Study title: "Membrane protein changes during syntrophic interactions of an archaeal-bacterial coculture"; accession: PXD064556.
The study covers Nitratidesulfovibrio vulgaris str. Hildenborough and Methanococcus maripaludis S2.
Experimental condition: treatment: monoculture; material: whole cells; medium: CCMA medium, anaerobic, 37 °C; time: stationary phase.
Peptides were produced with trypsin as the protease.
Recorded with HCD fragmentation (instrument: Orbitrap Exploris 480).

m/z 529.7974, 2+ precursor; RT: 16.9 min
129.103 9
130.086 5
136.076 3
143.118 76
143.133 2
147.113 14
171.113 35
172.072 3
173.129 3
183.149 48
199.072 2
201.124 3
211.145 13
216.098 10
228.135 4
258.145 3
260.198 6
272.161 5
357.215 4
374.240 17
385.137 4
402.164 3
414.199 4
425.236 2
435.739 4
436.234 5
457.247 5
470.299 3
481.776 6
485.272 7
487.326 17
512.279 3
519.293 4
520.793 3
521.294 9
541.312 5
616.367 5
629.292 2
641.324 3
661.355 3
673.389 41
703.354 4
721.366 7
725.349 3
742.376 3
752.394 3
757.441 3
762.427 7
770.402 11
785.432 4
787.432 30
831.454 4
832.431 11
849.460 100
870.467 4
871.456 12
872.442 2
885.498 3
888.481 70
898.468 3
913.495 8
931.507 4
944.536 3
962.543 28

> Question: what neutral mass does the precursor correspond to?
First m/z − 1.00728, then × 2: 1057.580 Da.

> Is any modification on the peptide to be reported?
Modifications to report: none.

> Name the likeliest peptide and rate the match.
AVTNGEINLK
Conf.: 0.99

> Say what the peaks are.
147.113: y1; 260.198: y2; 374.240: y3; 487.326: y4; 616.367: y5; 673.389: y6; 787.432: y7; 888.481: y8; 171.113: b2; 272.161: b3; 129.103: y1-H2O; 130.086: y1-NH3; 357.215: y3-NH3; 470.299: y4-NH3; 770.402: y7-NH3; 870.467: y8-H2O; 871.456: y8-NH3; 435.739: y8-H2O++; 436.234: y8-NH3++; 485.272: y9-H2O++; 143.118: a2; 520.793: p-H2O++; 172.072: internal NG; 173.129: internal VT-CO; 201.124: internal VT; 216.098: internal TN; 228.135: internal IN; 402.164: internal TNGE; 414.199: internal NGEI

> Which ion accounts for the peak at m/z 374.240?
m/z 374.240 corresponds to y3, i.e. the last 3 residues (NLK), charge 1+.

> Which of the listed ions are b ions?
b2 and b3.

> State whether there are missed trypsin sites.
No.